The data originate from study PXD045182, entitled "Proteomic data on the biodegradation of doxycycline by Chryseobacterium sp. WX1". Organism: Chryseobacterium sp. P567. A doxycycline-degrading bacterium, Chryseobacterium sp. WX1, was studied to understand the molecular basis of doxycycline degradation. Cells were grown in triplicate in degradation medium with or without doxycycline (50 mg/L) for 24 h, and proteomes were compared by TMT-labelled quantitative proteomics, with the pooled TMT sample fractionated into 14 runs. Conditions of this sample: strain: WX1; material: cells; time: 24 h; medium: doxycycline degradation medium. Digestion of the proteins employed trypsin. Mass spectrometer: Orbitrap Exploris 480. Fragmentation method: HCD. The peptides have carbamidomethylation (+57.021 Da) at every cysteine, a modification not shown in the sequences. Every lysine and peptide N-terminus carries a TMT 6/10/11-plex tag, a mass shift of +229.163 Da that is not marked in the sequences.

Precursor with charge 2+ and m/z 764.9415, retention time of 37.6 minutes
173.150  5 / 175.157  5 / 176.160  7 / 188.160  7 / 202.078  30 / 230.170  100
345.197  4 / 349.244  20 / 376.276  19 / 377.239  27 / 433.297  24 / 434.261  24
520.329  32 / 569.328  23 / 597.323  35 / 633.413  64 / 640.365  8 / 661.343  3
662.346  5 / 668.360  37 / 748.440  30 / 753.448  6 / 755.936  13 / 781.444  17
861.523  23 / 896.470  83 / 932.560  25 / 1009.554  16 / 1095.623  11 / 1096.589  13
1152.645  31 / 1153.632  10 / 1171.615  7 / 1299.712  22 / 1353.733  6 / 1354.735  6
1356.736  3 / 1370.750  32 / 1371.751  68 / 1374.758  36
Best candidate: FGYALDLSGK 0.99
Matched intensity: 72%; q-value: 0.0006; Residues the ladder does not order: none
Explained peaks: 230.170 (intact tag); 349.244 (a1); 376.276 (y1); 377.239 (b1); 433.297 (y2); 434.261 (b2); 520.329 (y3); 569.328 (a3); 597.323 (b3); 633.413 (y4); 640.365 (a4); 668.360 (b4); 748.440 (y5); 753.448 (a5); 755.936 (p-18^2); 781.444 (b5); 861.523 (y6); 896.470 (b6); 932.560 (y7); 1009.554 (b7); 1095.623 (y8); 1096.589 (b8); 1152.645 (y9)